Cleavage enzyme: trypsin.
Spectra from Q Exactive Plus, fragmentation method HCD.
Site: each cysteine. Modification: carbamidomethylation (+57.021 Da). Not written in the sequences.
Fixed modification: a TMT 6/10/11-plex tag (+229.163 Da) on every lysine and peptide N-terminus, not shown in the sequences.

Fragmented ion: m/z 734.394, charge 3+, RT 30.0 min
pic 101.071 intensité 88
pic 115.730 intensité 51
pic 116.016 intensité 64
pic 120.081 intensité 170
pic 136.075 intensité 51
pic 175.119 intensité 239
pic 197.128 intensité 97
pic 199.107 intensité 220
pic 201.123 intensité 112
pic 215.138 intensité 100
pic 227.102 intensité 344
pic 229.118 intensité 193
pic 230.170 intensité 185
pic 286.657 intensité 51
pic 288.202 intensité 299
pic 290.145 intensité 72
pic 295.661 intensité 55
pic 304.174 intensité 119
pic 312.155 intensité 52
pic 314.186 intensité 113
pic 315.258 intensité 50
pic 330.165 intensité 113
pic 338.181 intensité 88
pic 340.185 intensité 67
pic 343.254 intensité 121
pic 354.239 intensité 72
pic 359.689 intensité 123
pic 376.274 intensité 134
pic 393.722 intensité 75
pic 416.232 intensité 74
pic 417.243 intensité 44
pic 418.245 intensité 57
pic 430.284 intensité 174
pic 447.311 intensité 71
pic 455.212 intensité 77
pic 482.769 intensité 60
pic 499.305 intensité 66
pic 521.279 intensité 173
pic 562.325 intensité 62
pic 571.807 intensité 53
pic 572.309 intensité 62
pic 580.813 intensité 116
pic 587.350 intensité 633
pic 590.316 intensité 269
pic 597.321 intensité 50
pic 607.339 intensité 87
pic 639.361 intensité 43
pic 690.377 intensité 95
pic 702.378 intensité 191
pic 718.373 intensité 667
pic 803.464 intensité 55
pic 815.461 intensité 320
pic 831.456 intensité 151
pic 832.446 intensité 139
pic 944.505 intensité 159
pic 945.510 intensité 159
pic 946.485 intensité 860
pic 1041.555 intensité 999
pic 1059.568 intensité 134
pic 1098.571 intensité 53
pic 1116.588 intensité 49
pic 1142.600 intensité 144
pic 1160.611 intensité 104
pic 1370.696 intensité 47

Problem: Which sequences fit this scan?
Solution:
#1 LSCQIDLTPELDGLEIR, probability 0.99

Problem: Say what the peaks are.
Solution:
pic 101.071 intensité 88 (imm. Q)
pic 115.730 intensité 51 (unassigned)
pic 116.016 intensité 64 (unassigned)
pic 120.081 intensité 170 (unassigned)
pic 136.075 intensité 51 (unassigned)
pic 175.119 intensité 239 (y_1)
pic 197.128 intensité 97 (LT-H2O internal)
pic 199.107 intensité 220 (TP internal)
pic 201.123 intensité 112 (ID-CO internal)
pic 215.138 intensité 100 (LT internal)
pic 227.102 intensité 344 (PE internal)
pic 229.118 intensité 193 (ID internal)
pic 230.170 intensité 185 (tag ion)
pic 286.657 intensité 51 (unassigned)
pic 288.202 intensité 299 (y_2)
pic 290.145 intensité 72 (unassigned)
pic 295.661 intensité 55 (unassigned)
pic 304.174 intensité 119 (unassigned)
pic 312.155 intensité 52 (DLT-H2O internal)
pic 314.186 intensité 113 (unassigned)
pic 315.258 intensité 50 (a_1)
pic 330.165 intensité 113 (DLT internal)
pic 338.181 intensité 88 (unassigned)
pic 340.185 intensité 67 (PEL internal)
pic 343.254 intensité 121 (b_1)
pic 354.239 intensité 72 (unassigned)
pic 359.689 intensité 123 (unassigned)
pic 376.274 intensité 134 (unassigned)
pic 393.722 intensité 75 (unassigned)
pic 416.232 intensité 74 (unassigned)
pic 417.243 intensité 44 (y_3)
pic 418.245 intensité 57 (unassigned)
pic 430.284 intensité 174 (b_2)
pic 447.311 intensité 71 (unassigned)
pic 455.212 intensité 77 (PELD internal)
pic 482.769 intensité 60 (unassigned)
pic 499.305 intensité 66 (unassigned)
pic 521.279 intensité 173 (y_9^2)
pic 562.325 intensité 62 (a_3)
pic 571.807 intensité 53 (y_10^2)
pic 572.309 intensité 62 (b_3-H2O)
pic 580.813 intensité 116 (unassigned)
pic 587.350 intensité 633 (y_5)
pic 590.316 intensité 269 (b_3)
pic 597.321 intensité 50 (unassigned)
pic 607.339 intensité 87 (unassigned)
pic 639.361 intensité 43 (unassigned)
pic 690.377 intensité 95 (a_4)
pic 702.378 intensité 191 (y_6)
pic 718.373 intensité 667 (b_4)
pic 803.464 intensité 55 (a_5)
pic 815.461 intensité 320 (y_7)
pic 831.456 intensité 151 (b_5)
pic 832.446 intensité 139 (unassigned)
pic 944.505 intensité 159 (y_8)
pic 945.510 intensité 159 (y_8 13C)
pic 946.485 intensité 860 (b_6)
pic 1041.555 intensité 999 (y_9)
pic 1059.568 intensité 134 (b_7)
pic 1098.571 intensité 53 (unassigned)
pic 1116.588 intensité 49 (unassigned)
pic 1142.600 intensité 144 (y_10)
pic 1160.611 intensité 104 (b_8)
pic 1370.696 intensité 47 (y_12)

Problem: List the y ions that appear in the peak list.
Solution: y1, y2, y3, y5, y6, y7, y8, y9, y10 and y12.